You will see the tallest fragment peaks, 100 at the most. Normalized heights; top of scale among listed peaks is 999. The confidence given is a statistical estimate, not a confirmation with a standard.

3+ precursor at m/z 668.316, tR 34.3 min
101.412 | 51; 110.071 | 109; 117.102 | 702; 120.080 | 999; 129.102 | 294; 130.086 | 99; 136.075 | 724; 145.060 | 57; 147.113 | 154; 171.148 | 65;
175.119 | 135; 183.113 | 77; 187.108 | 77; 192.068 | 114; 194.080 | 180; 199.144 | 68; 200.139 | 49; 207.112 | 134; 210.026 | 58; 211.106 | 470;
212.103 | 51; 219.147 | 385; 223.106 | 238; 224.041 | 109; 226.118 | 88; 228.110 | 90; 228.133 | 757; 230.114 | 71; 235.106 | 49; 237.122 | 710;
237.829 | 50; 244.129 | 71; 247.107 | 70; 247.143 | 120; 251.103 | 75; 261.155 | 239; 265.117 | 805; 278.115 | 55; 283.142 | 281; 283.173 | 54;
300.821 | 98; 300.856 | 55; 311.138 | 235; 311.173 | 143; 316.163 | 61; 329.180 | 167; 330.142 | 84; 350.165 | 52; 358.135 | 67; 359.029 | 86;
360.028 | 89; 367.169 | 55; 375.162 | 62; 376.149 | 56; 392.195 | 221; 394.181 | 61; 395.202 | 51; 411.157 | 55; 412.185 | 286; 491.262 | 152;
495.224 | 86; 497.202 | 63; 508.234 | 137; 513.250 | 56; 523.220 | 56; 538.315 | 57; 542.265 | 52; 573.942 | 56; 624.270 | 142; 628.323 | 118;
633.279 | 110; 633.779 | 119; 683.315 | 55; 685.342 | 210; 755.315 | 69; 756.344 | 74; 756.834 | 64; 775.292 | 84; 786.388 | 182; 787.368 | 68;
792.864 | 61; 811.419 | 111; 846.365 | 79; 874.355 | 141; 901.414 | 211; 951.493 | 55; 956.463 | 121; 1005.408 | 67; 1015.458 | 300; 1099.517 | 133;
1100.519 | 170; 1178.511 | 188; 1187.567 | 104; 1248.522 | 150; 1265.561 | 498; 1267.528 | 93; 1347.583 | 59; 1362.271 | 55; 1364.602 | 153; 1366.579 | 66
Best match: VQTYFVSYNDTGHVMNK
Posterior probability: 99%
Other possibilities: none close
Molecular formula: C89H131N23O28S
Calculated monoisotopic mass: 2001.9255 Da
Order taken from the database: V1-Q2, F5-V6
Identified fragments: {"imm. H": 110.071, "imm. F": 120.080, "y1-H2O": 129.102, "y1-NH3": 130.086, "imm. Y": 136.075, "y1": 147.113, "internal VS": 187.108, "a2": 200.139, "b2-NH3": 211.106, "internal QT-H2O": 212.103, "internal FV-CO": 219.147, "internal SY-CO": 223.106, "b2": 228.133, "internal QT": 230.114, "internal TY-CO": 237.122, "y2-NH3": 244.129, "internal TY-H2O": 247.107, "internal FV": 247.143, "internal SY": 251.103, "y2": 261.155, "internal TY": 265.117, "internal YF-CO": 283.142, "internal YF": 311.138, "b3-H2O": 311.173, "b3": 329.180, "y3": 392.195, "internal TGHV": 395.202, "internal TYF": 412.185, "y4": 491.262, "y9 2+": 508.234, "y11-H2O 2+": 624.270, "y5": 628.323, "y11 2+": 633.279, "y11 2+ M+1": 633.779, "y6": 685.342, "y13 2+": 756.344, "b13 2+": 756.834, "y7": 786.388, "y8": 901.414, "y9": 1015.458, "y10": 1178.511, "y11-NH3": 1248.522, "y11": 1265.561, "y12-NH3": 1347.583}

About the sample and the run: Digested with trypsin. Instrument of acquisition: Q Exactive HF.